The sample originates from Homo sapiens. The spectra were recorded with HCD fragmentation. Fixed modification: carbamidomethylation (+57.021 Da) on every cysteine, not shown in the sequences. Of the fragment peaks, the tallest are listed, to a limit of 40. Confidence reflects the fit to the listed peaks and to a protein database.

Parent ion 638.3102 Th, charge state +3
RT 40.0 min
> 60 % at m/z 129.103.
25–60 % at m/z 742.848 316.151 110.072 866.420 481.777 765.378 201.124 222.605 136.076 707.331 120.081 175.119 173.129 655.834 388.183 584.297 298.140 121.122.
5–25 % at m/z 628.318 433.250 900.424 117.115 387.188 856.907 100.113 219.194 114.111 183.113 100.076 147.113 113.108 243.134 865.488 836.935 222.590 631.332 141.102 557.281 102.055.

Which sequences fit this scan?
LSDIAMDTTVTHATSHGR
Probability correct: 0.99
Lower-ranked matches: -

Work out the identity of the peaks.
mz,ion
175.12,y1
557.28,y5
628.32,y6
765.38,y7
866.42,y8
584.30,y11^2+
707.33,y13^2+
742.85,y14^2+
856.91,y16^2+
900.42,y17^2+
201.12,b2
316.15,b3
183.11,b2-H2O
298.14,b3-H2O
173.13,a2
387.19,internal SDIA
110.07,Imm-H

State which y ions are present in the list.
y1, y5, y6, y7, y8, y11, y13, y14, y16 and y17.

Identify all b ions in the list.
b2 and b3.

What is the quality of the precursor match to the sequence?
The calculated m/z comes out at 638.3109, for an error of -1.1 ppm.